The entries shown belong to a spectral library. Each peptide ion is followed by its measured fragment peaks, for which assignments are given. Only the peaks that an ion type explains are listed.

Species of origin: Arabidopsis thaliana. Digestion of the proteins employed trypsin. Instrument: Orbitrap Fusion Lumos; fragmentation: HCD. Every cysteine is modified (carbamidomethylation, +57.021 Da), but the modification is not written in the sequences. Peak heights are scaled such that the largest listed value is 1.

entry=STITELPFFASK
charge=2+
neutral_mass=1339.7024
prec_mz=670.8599
Peak  ProductMz  norm. int.  label
1  120.0804  0.15  imm F
2  129.1018  0.12  y1-H2O
3  147.1122  0.09  y1
4  161.0916  0.14  a2
5  171.0758  0.11  b2-H2O
6  187.1435  0.15  int(TI-CO)
7  189.0864  0.24  b2
8  197.1279  0.11  int(TI-H2O)
9  215.1385  0.18  int(TI)
10  231.0972  0.10  int(TE)
11  234.1443  0.10  y2
12  245.1284  0.10  int(PF)
13  284.1604  0.28  b3-H2O
14  305.1817  0.13  y3
15  326.1715  0.10  int(ITE-H2O)
16  344.1823  0.10  int(ITE)
17  385.2082  0.08  b4-H2O
18  392.1972  0.14  int(PFF)
19  403.2186  0.08  b4
20  452.2499  0.16  y4
21  463.2336  0.11  int(PFFA)
22  514.2524  0.08  b5-H2O
23  599.3215  0.06  y5
24  696.3727  1.00  y6
25  809.4576  0.35  y7
26  938.5013  0.30  y8
27  1039.5476  0.65  y9
28  1152.6270  0.13  y10
Confidence: secure

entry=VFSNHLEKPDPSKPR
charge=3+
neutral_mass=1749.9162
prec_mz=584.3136
Peak  ProductMz  norm. int.  label
1  213.0870  0.15  int(PD)
2  219.1492  0.71  a2
3  247.1441  0.30  b2
4  272.1721  0.62  y2
5  292.6798  0.61  y5²⁺
6  398.7197  0.38  y7²⁺
7  462.7671  0.13  y8²⁺
8  487.2991  0.13  y4
9  502.2673  0.35  y13³⁺
10  551.2905  0.49  y14³⁺
11  578.3079  0.19  p-H2O³⁺
12  578.6393  0.37  p-NH3³⁺
13  652.3607  0.27  y11²⁺
14  698.3618  0.15  b6
15  699.3754  0.19  y6
16  744.3855  0.18  y13-NH3²⁺
17  752.8984  1.00  y13²⁺
18  796.4322  0.52  y7
19  826.4310  0.54  y14²⁺
20  955.4987  0.17  b8
Confidence: secure

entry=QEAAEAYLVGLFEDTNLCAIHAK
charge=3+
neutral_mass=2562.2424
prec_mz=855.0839
Peak  ProductMz  norm. int.  label
1  216.0975  0.60  int(TN)
2  218.1494  0.39  y2
3  230.1132  0.36  a2
4  258.1079  0.47  b2
5  270.1806  0.54  int(LVG)
6  272.1237  0.53  int(EAA)
7  312.1188  1.00  b3-NH3
8  355.2080  0.99  y3
9  383.1558  0.58  b4-NH3
10  512.2003  0.39  b5-NH3
11  539.3299  0.35  y5
12  583.2381  0.53  b6-NH3
13  699.3583  0.67  y6
14  745.3160  0.63  b7-H2O
15  812.4447  0.46  y7
16  876.4142  0.46  b8
17  926.4801  0.55  y8
18  1014.4898  0.60  b10-H2O
19  1142.5607  0.81  y10
20  1271.6045  0.89  y11
21  1418.6683  0.96  y12
22  1588.7754  0.77  y14
Confidence: probable